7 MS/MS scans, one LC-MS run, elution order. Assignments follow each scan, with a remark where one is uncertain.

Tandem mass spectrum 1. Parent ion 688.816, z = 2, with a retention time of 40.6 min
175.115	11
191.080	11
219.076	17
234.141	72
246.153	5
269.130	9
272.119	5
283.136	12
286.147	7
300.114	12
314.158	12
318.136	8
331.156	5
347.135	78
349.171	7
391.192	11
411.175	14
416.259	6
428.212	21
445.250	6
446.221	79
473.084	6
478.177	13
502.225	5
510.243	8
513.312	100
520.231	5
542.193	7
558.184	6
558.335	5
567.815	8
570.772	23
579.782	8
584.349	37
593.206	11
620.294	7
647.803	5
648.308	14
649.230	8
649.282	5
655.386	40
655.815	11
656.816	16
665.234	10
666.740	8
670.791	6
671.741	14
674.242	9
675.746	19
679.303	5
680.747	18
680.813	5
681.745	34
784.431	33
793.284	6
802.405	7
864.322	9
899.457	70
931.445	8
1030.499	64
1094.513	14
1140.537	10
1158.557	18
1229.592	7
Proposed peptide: M(+15.99)AQMDEAAPGLAR [very strong]
Order taken from the database: G10-L11
Peaks accounted for: 175.115: y1; 219.076: b2; 246.153: y2; 347.135: b3; 416.259: y4; 478.177: b4; 513.312: y5; 570.772: y11-H2O++; 579.782: y11++; 584.349: y6; 593.206: b5; 655.386: y7; 656.816: precursor-CH4SO++; 784.431: y8; 793.284: b7; 864.322: b8; 899.457: y9; 1030.499: y10; 1140.537: y11-H2O; 1158.557: y11; 1229.592: y12

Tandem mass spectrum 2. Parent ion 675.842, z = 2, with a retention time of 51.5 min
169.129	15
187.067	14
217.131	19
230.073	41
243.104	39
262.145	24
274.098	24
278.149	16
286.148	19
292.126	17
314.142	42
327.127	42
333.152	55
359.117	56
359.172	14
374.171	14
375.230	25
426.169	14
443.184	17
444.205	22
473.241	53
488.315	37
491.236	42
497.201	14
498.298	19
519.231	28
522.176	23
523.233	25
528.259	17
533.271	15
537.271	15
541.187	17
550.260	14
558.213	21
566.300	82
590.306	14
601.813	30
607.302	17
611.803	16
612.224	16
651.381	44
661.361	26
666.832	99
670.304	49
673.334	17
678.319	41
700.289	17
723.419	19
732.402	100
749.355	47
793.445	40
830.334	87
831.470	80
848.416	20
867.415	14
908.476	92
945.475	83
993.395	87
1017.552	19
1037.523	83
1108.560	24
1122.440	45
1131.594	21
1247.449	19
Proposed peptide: AGNAEDAAYLLSR [strong]
Order taken from the database: A1-G2, S12-R13
Peaks accounted for: 243.104: b3; 262.145: y2; 286.148: a4; 314.142: b4; 375.230: y3; 426.169: b5-NH3; 443.184: b5; 488.315: y4; 541.187: b6-NH3; 558.213: b6; 611.803: y11++; 612.224: b7-NH3; 651.381: y5; 666.832: precursor-H2O++; 700.289: b8; 793.445: y7; 908.476: y8; 1037.523: y9; 1108.560: y10
Probably co-isolated: NDEYC(+57.02)FNMMK/2 at m/z 676.26, with 230.073: b2; 278.149: y2; 359.117: b3; 522.176: b4; 523.233: y4; 670.304: y5; 830.334: y6; 993.395: y7; 1122.440: y8

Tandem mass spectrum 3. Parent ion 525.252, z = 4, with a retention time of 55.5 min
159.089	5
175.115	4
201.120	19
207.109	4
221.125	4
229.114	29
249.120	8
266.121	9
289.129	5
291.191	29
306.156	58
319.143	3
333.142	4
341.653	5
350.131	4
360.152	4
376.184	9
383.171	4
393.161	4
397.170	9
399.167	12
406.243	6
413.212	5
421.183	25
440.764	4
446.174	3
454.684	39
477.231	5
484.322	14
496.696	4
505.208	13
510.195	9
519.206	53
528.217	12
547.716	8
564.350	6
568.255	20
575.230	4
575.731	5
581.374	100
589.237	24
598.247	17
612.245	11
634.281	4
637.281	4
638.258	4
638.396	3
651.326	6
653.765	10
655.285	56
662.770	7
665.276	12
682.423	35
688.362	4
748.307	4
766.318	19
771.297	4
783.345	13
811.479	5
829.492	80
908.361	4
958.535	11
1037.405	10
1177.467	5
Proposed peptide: KGTAM(+15.99)EYAELYHEIDGVR [weak]
Peaks accounted for: 175.115: y1; 413.212: y7++; 634.281: b6; 637.281: b11++; 651.326: y11++; 688.362: y6

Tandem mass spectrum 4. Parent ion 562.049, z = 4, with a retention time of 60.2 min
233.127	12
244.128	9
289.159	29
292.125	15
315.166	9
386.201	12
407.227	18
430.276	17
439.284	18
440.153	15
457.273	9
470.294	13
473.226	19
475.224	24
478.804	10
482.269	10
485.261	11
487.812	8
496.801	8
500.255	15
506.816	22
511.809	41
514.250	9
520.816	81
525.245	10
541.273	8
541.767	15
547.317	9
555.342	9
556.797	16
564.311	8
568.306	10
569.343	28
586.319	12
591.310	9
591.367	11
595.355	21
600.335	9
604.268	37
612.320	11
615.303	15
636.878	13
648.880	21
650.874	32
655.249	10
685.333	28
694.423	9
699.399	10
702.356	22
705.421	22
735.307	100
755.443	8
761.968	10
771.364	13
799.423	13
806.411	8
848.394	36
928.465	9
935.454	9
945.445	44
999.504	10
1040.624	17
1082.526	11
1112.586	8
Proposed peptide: RPKPILATYPYPIMEADNR [very strong]
Order taken from the database: R1-T8, A16-D17, N18-R19
Peaks accounted for: 289.159: y2; 430.276: b8-H2O++; 439.284: b8++; 473.226: y8++; 475.224: y4; 511.809: b9-H2O++; 520.816: b9++; 569.343: b10++; 604.268: y5; 650.874: b11++; 699.399: b12++; 735.307: y6; 848.394: y7; 945.445: y8; 1040.624: b9
Probably co-isolated: KADAVTLDGGMVFEAGRDPYK/4 at m/z 560.78, with 315.166: b3; 386.201: b4; 407.227: y3; 586.319: b6; 806.411: y7; 935.454: y8; 1082.526: y9

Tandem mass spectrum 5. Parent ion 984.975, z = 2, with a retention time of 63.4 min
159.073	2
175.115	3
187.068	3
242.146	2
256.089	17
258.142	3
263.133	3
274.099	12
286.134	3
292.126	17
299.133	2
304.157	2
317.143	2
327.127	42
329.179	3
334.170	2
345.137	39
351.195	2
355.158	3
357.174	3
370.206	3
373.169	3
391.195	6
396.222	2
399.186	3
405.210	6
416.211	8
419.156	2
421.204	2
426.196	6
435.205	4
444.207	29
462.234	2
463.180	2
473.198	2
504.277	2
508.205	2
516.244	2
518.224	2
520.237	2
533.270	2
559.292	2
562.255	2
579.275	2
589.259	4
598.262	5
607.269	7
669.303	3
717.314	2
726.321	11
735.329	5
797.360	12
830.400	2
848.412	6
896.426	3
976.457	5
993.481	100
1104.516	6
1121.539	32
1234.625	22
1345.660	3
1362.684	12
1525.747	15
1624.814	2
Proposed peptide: DASAVYQLQPVAGAYMER [very strong]
Order taken from the database: D1-A2, E17-R18
Peaks accounted for: 187.068: b2; 256.089: b3-H2O; 258.142: int. SAV; 274.099: b3; 292.126: int. YQ; 304.157: y2; 317.143: a4; 327.127: b4-H2O; 329.179: int. ASAV; 345.137: b4; 370.206: int. QLQ; 391.195: int. VYQ; 396.222: int. QPVA; 405.210: int. YQL; 416.211: a5; 421.204: int. SAVY; 426.196: b5-H2O; 435.205: y3; 444.207: b5; 462.234: int. AVYQ; 504.277: int. VYQL; 533.270: int. YQLQ; 579.275: a6; 589.259: b6-H2O; 598.262: y4; 607.269: b6; 669.303: y5; 717.314: b7-H2O; 726.321: y6; 735.329: b7; 797.360: y7; 830.400: b8-H2O; 848.412: b8; 896.426: y8; 976.457: b9; 993.481: y9; 1104.516: y10-NH3; 1121.539: y10; 1234.625: y11; 1345.660: y12-NH3; 1362.684: y12; 1525.747: y13; 1624.814: y14

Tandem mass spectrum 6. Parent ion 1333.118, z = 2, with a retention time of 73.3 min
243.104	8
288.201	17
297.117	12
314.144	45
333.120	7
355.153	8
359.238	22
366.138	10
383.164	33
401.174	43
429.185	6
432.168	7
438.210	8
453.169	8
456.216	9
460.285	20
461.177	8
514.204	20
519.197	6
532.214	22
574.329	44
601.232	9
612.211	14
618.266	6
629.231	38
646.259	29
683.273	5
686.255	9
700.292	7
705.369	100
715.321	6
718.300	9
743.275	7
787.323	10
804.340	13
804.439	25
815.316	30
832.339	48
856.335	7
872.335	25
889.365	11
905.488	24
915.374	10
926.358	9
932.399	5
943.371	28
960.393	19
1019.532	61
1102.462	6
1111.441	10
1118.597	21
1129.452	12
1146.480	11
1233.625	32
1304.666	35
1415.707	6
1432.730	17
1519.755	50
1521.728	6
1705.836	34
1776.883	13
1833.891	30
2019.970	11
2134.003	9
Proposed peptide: NAQSMNWGAWSQADVNTVMNTALR [very strong]
Order taken from the database: N1-Q3, L23-R24
Peaks accounted for: 288.201: y2; 297.117: b3-NH3; 314.144: b3; 333.120: int. SMN; 359.238: y3; 383.164: b4-H2O; 401.174: b4; 429.185: int. NWGA; 432.168: int. MNW; 460.285: y4; 514.204: b5-H2O; 532.214: b5; 574.329: y5; 618.266: a6; 629.231: b6-NH3; 646.259: b6; 705.369: y6; 804.340: a7; 804.439: y7; 815.316: b7-NH3; 832.339: b7; 872.335: b8-NH3; 889.365: b8; 905.488: y8; 932.399: a9; 943.371: b9-NH3; 960.393: b9; 1019.532: y9; 1118.597: y10; 1129.452: b10-NH3; 1146.480: b10; 1233.625: y11; 1304.666: y12; 1415.707: y13-NH3; 1432.730: y13; 1519.755: y14; 1705.836: y15; 1776.883: y16; 1833.891: y17; 2019.970: y18; 2134.003: y19

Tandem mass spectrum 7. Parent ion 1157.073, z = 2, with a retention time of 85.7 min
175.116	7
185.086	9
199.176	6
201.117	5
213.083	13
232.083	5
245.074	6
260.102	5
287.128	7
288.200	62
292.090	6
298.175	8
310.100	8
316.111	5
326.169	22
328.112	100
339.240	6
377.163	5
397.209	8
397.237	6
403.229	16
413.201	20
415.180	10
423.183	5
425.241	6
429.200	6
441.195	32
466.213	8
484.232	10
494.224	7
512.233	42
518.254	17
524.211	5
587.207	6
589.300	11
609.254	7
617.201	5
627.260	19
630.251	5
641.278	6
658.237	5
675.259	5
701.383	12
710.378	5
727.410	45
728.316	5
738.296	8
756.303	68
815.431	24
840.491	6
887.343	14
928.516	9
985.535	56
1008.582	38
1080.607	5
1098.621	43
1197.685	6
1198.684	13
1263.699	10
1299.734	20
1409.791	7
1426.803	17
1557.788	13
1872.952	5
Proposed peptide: DPDLADEMQTVLGLNLANDIR [very strong]
Order taken from the database: D1-P2, Q9-T10, L16-N18
Peaks accounted for: 175.116: y1; 213.083: b2; 245.074: int. DE; 288.200: y2; 310.100: b3-H2O; 316.111: int. ADE; 326.169: int. PDL; 328.112: b3; 403.229: y3; 413.201: a4; 415.180: int. DLAD; 423.183: b4-H2O; 441.195: b4; 494.224: b5-H2O; 512.233: b5; 609.254: b6-H2O; 627.260: b6; 641.278: int. PDLADE; 701.383: y6; 738.296: b7-H2O; 756.303: b7; 815.431: y7; 887.343: b8; 928.516: y8; 985.535: y9; 1080.607: y10-H2O; 1098.621: y10; 1197.685: y11; 1426.803: y13; 1872.952: y17

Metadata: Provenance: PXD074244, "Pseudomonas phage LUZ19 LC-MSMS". The sample was sourced from Pseudomonas phage LUZ19. Enzyme used for proteolysis: trypsin. Measured on impact II.